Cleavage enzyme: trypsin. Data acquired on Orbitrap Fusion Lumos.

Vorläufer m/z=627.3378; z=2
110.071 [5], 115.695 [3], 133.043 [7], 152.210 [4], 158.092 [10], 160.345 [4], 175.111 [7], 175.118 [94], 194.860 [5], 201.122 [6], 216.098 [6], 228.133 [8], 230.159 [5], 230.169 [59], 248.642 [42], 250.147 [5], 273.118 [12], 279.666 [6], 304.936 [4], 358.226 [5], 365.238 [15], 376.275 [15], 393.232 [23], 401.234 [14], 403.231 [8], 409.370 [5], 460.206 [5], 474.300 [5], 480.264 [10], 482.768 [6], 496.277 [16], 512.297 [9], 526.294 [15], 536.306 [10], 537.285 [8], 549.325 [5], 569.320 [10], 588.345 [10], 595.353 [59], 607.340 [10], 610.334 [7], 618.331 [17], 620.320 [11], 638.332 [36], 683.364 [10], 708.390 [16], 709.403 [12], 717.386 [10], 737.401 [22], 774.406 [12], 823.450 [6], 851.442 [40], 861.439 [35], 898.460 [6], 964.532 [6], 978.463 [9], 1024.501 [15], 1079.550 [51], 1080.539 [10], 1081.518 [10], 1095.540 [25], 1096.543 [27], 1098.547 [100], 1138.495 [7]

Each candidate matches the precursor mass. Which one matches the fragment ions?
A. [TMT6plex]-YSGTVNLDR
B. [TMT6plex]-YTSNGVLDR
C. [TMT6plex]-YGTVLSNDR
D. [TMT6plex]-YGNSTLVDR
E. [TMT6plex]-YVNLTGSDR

Select A ([TMT6plex]-YSGTVNLDR). How many b and y ions match? 13 for A, 7 for B, 5 for C, 5 for D and 5 for E.

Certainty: confident, 99%
Assignments: y1 (175.12); y3 (403.23); y6 (717.39); y7 (774.41); y8 (861.44); b1 (393.23); b2 (480.26); b3 (537.29); b4 (638.33); b5 (737.40); b6 (851.44); b7 (964.53); b8 (1079.55); y1-NH3 (158.09); y2-NH3 (273.12); b4-H2O (620.32); a1 (365.24); a4 (610.33); a5 (709.40); a6 (823.45); parent-H2O(2+) (618.33); tag ion (230.17)